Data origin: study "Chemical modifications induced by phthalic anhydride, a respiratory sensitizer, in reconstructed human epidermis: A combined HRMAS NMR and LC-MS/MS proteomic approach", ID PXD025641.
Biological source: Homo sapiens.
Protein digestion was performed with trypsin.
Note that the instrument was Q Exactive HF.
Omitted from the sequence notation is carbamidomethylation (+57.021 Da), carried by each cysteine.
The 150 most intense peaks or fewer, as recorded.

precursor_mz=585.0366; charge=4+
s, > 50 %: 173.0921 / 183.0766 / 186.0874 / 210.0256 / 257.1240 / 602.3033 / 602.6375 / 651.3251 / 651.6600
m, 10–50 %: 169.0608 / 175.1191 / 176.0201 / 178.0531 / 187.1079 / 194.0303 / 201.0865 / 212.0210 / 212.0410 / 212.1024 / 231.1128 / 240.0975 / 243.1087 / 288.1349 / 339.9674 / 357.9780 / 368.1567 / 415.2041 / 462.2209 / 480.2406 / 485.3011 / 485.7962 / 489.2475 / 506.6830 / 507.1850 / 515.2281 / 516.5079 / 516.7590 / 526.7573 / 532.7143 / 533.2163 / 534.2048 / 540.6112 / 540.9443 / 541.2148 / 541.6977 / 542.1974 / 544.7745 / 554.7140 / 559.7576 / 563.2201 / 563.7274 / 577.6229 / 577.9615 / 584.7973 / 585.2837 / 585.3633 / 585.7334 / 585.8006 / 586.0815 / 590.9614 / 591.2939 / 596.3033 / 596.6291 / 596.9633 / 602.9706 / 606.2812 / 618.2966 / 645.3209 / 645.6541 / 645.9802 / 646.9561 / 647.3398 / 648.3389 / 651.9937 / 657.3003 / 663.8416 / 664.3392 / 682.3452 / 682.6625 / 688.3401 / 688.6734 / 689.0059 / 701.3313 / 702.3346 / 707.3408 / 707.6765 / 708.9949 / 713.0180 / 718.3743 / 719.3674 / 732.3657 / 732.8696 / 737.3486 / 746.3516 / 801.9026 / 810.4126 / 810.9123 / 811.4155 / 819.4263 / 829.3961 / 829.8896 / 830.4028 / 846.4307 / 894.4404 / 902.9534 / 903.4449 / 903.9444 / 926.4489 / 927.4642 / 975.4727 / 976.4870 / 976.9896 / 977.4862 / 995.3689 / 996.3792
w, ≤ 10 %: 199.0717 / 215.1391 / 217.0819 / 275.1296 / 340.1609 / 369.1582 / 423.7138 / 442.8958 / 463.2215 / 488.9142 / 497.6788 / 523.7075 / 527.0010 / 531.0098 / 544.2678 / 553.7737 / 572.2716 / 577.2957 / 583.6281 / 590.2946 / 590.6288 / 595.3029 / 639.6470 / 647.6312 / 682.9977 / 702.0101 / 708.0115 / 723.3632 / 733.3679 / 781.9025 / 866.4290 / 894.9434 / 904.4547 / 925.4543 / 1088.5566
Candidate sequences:
* EAGQFGQGVHHTLEQAGKEADK 0.99
Elemental formula: C99H153N31O35
Error: +1.2 ppm
Matched intensity: 42%
Bonds covered: 14 of 21
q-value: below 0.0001
Source protein: Suprabasin (SBSN, Q6UWP8)
Protein's organism: Homo sapiens
Neutral mass: 2336.117 Da
Residues whose order the peaks leave open: E1-A2, G3-Q4, G6-Q7, G17-K18, E19-K22
Fragment matches: 173.0921 -> a2, 183.0766 -> b2-H2O, 201.0865 -> b2, 240.0975 -> b3-H2O, 243.1087 -> int. GQG, 257.1240 -> int. AGQ, 368.1567 -> b4-H2O, 369.1582 -> b4-H2O+i, 415.2041 -> y8-NH3²⁺, 423.7138 -> y8²⁺, 442.8958 -> y12³⁺, 462.2209 -> y4, 463.2215 -> y4+i, 515.2281 -> b5-H2O, 540.6112 -> y15³⁺, 540.9443 -> y15³⁺+i, 544.7745 -> y10²⁺, 595.3029 -> y11²⁺, 602.3033 -> y17³⁺, 602.6375 -> y17³⁺+i, 602.9706 -> y17³⁺+2i, 647.3398 -> y6, 648.3389 -> y6+i, 651.3251 -> y18³⁺, 651.6600 -> y18³⁺+i, 651.9937 -> y18³⁺+2i, 663.8416 -> y12²⁺, 664.3392 -> y12²⁺+i, 713.0180 -> y20³⁺, 718.3743 -> y7, 723.3632 -> y13-H2O²⁺, 732.3657 -> y13²⁺, 732.8696 -> y13²⁺+i, 733.3679 -> y13²⁺+2i, 737.3486 -> b14-H2O²⁺, 746.3516 -> b14²⁺, 781.9025 -> y14²⁺, 801.9026 -> y15-NH3²⁺, 810.4126 -> y15²⁺, 810.9123 -> y15²⁺+i, 811.4155 -> y15²⁺+2i, 829.3961 -> y8-NH3, 830.4028 -> y8-NH3+i, 846.4307 -> y8, 894.4404 -> y17-NH3²⁺, 894.9434 -> y17-NH3²⁺+i, 902.9534 -> y17²⁺, 975.4727 -> y9, 976.4870 -> y18²⁺, 976.9896 -> y18²⁺+i, 977.4862 -> y18²⁺+2i, 1088.5566 -> y10